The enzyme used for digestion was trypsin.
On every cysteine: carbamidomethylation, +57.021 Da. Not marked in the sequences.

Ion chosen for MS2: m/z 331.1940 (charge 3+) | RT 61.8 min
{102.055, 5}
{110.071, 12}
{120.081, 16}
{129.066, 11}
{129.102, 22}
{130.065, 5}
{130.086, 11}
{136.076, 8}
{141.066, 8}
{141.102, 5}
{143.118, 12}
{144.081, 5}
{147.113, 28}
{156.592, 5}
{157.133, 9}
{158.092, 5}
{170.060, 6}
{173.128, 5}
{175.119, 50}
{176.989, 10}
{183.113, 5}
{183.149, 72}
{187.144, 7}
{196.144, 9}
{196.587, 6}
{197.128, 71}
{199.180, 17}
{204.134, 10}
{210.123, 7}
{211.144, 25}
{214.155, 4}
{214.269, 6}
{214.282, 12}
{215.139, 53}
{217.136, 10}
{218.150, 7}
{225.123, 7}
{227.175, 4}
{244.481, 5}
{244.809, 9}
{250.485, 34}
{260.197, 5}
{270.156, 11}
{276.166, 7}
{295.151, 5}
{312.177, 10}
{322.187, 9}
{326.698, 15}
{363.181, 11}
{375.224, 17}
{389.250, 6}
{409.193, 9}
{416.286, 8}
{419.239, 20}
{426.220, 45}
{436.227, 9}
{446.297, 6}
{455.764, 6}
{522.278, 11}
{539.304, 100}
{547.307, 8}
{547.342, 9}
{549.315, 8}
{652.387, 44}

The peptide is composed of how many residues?
Residue count: 8.

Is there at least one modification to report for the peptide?
No.

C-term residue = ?
R = arginine.

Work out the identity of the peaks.
102.055 a1
110.071 immonium H
156.592 y2(2+)
158.092 y1-NH3
175.119 y1
183.149 int. IP-CO
199.180 int. LL-CO
211.144 int. IP
215.139 a2
225.123 b2-H2O
227.175 int. LL
250.485 y6(3+)
270.156 y4(2+)
295.151 y2-NH3
312.177 y2
326.698 y5(2+)
375.224 y6(2+)
409.193 y3-NH3
426.220 y3
522.278 y4-NH3
539.304 y4
652.387 y5

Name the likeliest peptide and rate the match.
EIPLLNHR
Confidence in the match: 99%